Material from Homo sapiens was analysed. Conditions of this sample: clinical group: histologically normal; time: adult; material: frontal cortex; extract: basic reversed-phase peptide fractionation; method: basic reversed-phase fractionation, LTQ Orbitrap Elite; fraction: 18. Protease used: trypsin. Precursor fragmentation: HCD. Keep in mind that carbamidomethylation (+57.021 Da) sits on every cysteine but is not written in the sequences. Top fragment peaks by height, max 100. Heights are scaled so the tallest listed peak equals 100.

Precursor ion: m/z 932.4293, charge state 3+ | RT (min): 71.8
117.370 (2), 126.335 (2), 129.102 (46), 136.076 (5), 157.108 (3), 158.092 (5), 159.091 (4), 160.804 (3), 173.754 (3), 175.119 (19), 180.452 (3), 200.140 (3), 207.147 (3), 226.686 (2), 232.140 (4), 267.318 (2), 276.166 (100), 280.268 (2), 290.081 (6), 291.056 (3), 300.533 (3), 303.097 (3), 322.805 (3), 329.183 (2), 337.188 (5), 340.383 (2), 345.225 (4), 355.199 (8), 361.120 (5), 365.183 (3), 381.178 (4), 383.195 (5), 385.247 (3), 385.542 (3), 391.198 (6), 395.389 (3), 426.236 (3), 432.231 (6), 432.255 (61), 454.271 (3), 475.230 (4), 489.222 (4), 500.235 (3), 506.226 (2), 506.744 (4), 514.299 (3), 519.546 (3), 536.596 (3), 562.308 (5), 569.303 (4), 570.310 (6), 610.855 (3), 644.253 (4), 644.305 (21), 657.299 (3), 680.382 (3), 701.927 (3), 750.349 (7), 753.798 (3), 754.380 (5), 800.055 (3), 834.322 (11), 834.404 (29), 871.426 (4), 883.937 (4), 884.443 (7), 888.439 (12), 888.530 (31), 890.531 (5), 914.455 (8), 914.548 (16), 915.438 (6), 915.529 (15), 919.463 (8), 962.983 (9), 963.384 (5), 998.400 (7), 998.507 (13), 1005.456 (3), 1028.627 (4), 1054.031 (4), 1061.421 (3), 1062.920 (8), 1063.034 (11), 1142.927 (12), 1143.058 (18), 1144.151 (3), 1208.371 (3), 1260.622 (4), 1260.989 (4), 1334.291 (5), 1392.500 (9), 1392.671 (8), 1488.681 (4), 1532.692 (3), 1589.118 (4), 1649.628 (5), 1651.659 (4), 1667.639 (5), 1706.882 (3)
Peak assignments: Y immonium = 136.076; y1-H2O = 157.108; y1-NH3 = 158.092; W immonium = 159.091; y1 = 175.119; y2 = 276.166; internal-ASAV = 329.183; a4 = 355.199; internal-CEA = 361.120; b4-H2O = 365.183; internal-PAPD = 381.178; b4 = 383.195; y3 = 391.198; y4 = 506.226; y5-H2O = 644.305; y11^2 = 750.349
First choice: (-17.03)-QASLKCEASAVPAPDFEWYRDDTR
Chance of being right: 60%
Not ruled out: none